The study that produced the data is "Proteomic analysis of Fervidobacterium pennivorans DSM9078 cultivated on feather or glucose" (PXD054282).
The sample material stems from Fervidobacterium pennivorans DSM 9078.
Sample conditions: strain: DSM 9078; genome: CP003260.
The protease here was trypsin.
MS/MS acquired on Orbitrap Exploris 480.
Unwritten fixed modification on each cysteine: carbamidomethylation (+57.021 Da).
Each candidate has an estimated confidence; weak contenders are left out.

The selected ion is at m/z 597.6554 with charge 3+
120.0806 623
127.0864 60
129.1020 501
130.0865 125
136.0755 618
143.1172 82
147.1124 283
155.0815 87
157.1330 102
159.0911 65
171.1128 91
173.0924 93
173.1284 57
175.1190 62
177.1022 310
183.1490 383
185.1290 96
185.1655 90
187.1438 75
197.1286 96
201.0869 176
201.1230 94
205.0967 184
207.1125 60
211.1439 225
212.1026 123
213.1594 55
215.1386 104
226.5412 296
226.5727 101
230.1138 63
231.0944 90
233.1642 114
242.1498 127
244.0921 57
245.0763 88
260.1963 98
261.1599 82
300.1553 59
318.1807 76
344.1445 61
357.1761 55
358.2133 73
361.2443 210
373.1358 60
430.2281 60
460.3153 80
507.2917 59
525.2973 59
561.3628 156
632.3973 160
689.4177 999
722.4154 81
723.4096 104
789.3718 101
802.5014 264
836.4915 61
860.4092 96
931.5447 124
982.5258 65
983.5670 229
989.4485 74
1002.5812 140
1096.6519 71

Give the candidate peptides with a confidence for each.
GFLQDEVAEIGATVTIK
Est. probability: 0.99

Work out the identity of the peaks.
689.42 = y7; 120.08 = immonium F; 129.10 = y1-H2O; 177.10 = a2; 147.11 = y1; 802.50 = y8; 361.24 = y3; 205.10 = b2; 201.09 = internal AE; 632.40 = y6; 561.36 = y5; 1002.58 = y10; 242.15 = internal LQ; 130.09 = y1-NH3; 931.54 = y9; 212.10 = internal GAT-H2O; 233.16 = internal FL-CO; 215.14 = internal TI; 789.37 = b7; 260.20 = y2; 860.41 = b8; 197.13 = internal TI-H2O; 201.12 = internal TV; 173.09 = internal AT; 171.11 = internal VA; 245.08 = internal DE; 155.08 = internal AT-H2O; 143.12 = internal VA-CO; 261.16 = internal FL; 460.32 = y4; 318.18 = b3; 187.14 = internal TI-CO; 989.45 = b9; 230.11 = internal GAT; 344.14 = internal DEV; 373.14 = internal QDE; 300.16 = internal EVA; 244.09 = internal QD; 173.13 = internal TV-CO; 357.18 = internal LQD

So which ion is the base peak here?
m/z 689.4177 is due to y7, that is, the last 7 residues (GATVTIK), charge 1+.

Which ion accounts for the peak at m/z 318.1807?
That's b3 at m/z 318.1807, in other words the first 3 residues (GFL), charge 1+.

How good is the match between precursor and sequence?
Referenced to the computed m/z of 597.6560, the error is -1.0 ppm.

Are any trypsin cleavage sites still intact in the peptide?
No site was missed.